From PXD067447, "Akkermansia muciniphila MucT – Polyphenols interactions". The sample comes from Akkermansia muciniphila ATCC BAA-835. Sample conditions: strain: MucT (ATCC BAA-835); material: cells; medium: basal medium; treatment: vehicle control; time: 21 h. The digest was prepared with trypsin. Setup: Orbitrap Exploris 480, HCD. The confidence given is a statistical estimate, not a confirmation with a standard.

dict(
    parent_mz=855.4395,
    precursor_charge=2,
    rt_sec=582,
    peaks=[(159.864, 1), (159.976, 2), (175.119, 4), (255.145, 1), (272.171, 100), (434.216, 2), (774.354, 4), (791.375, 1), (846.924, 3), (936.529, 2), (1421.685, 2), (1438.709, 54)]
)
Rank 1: YRNPNEPQVKPDPR
Reliability: high
Other possibilities: n/a
Chemical formula: C74H116N24O23; Monoisotopic mass: 1708.8645 Da; Mass error: -0.0 ppm; Protein: Mammalian cell entry related domain protein (Amuc_0161, B2ULW1); Order not fixed by the main ion series: Y1-N3, P4-E6, P7-D12
Peaks accounted for:
- y(1), 175.119
- y(2)-NH3, 255.145
- y(2), 272.171
- b(3), 434.216
- b(6), 774.354
- parent-NH3++, 846.924
- y(8), 936.529
- b(12)-NH3, 1421.685
- b(12), 1438.709